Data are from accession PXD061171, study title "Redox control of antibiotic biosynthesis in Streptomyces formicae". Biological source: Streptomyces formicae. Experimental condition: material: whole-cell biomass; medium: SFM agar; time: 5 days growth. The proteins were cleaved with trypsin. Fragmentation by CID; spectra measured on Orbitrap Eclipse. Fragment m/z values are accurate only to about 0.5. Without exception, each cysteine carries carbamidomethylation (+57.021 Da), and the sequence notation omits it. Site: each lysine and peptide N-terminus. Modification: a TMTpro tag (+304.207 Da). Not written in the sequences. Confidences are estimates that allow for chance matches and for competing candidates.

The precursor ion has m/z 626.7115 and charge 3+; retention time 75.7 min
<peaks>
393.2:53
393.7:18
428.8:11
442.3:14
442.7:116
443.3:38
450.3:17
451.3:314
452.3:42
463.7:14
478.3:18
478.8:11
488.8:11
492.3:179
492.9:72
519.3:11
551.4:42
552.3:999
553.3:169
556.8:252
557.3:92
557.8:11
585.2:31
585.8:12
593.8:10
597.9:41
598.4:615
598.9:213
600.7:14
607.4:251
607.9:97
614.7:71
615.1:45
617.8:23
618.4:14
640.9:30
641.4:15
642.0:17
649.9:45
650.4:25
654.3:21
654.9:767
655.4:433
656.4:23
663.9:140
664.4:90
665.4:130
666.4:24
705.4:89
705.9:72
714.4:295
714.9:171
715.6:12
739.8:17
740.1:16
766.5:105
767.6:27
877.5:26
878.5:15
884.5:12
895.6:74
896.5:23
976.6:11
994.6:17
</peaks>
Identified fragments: y(1)+ 451.3 | y(2)+ 552.3 | y(3)+ 665.4 | y(4)+ 766.5 | y(5)+ 895.6 | b(3)+ 656.4 | b(4)++ 393.2 | b(5)++ 442.7 | b(6)++ 492.3 | b(7)++ 556.8 | b(8)++ 607.4 | b(9)++ 663.9 | b(10)++ 714.4 | b(8)-H2O++ 598.4 | b(9)-H2O++ 654.9 | b(10)-H2O++ 705.4 | y(1)+ M+1 452.3 | y(2)+ M+1 553.3 | y(3)+ M+1 666.4 | y(4)+ M+1 767.6 | y(5)+ M+1 896.5
Suggested sequence: TLHEVVETITK
Match probability: 99%
Modifications: only the fixed ones
Mass error: +0.4 ppm
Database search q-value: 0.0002
Precursor neutral mass: 1877.113 Da
Stretches of unproven order: T1-H3